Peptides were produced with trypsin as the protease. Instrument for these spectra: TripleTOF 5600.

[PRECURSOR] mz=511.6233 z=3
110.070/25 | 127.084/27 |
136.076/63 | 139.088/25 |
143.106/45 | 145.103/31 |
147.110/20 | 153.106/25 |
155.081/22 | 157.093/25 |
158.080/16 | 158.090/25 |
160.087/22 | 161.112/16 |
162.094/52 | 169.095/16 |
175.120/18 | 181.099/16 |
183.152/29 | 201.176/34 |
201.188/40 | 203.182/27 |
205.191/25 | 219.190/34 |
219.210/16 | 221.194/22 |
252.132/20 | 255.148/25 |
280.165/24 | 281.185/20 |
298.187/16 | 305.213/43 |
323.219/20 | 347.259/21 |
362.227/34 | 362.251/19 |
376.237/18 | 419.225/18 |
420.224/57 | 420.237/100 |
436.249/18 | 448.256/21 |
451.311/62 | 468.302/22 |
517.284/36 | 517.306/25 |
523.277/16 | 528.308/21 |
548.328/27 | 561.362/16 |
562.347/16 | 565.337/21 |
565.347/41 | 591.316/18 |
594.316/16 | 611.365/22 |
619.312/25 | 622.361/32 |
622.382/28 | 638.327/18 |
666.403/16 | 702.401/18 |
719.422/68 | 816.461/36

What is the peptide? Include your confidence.
#1 (+304.21)-DPISPPGPPVPR (very high)

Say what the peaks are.
158.090 y(1)-NH3; 175.120 y(1); 252.132 int PPG; 255.148 y(2)-NH3; 305.213 cleaved tag; 420.237 b(1); 517.284 b(2); 548.328 y(5)-NH3; 565.347 y(5); 622.361 y(6); 702.401 y(7)-NH3; 719.422 y(7); 816.461 y(8)

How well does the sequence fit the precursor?
Compared with the calculated m/z (511.6295), the error amounts to -12.0 ppm.